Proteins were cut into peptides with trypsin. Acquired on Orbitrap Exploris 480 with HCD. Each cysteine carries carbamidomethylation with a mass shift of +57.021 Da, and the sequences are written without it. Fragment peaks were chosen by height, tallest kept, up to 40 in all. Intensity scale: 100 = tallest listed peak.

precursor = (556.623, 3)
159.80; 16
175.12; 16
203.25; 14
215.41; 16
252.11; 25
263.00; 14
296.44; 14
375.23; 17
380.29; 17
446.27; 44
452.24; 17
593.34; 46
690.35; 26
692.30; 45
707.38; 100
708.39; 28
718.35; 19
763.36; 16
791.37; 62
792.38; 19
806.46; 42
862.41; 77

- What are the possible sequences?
  NHPEVDVAVNFASLR 0.99

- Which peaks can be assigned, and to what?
  175.12 y1; 252.11 b2; 375.23 y3; 446.27 y4; 593.34 y5; 690.35 y6-NH3; 692.30 b6; 707.38 y6; 791.37 b7; 806.46 y7; 862.41 b8

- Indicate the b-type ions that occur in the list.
  b2, b6, b7 and b8.